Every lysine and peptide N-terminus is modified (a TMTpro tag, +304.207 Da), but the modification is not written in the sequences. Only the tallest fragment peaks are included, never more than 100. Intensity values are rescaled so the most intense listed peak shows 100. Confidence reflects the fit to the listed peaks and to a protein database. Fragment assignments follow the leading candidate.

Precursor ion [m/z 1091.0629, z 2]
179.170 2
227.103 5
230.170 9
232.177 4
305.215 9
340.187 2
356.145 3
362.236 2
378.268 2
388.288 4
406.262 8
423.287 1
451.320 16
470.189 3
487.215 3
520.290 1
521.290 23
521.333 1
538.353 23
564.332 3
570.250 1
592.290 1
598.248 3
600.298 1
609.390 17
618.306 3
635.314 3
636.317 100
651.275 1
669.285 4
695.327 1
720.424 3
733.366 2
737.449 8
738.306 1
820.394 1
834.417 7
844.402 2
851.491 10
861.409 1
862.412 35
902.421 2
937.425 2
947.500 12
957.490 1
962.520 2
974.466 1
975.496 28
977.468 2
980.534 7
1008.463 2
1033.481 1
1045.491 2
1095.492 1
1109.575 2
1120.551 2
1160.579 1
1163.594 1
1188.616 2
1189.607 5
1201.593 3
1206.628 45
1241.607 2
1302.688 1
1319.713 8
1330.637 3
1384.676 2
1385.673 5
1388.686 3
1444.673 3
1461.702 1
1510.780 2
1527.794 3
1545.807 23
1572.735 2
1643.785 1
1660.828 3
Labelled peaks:
y(1) 451.320
y(2) 538.353
y(3) 609.390
y(4) 737.449
y(5) 851.491
y(6) 980.534
y(7) 1109.575
y(8) 1206.628
y(9) 1319.713
y(11) 1545.807
y(12) 1660.828
b(1) 406.262
b(2) 521.290
b(3) 636.317
b(4) 733.366
b(5) 862.412
b(6) 975.496
b(8) 1201.593
b(9) 1330.637
b(10) 1444.673
b(11) 1572.735
b(12) 1643.785
y(4)-NH3 720.424
y(6)-H2O 962.520
y(8)-H2O 1188.616
y(8)-NH3 1189.607
y(9)-NH3 1302.688
y(11)-H2O 1527.794
b(3)-H2O 618.306
b(5)-H2O 844.402
b(6)-H2O 957.490
a(1) 378.268
a(5) 834.417
a(6) 947.500
internal-PE 227.103
internal-PEL 340.187
internal-PEE 356.145
internal-PEEN 470.189
internal-PEENQ 598.248
internal-PEENQA 669.285
internal-PELPEE 695.327
cleaved tag 305.215
First choice: TDDPELPEENQASK [very strong, 99%]
Mods: only the fixed ones | Calculated mass: 2180.1094 Da | Neutral mass: 2180.111 Da

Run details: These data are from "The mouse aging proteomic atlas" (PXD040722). Sample species: Mus musculus. Conditions of this sample: strain: C57BL/6J; genotype: wild type; mixed in run: ages 6, 15, 24 and 30 months. enzyme=trypsin. Which instrument? Orbitrap Fusion Lumos.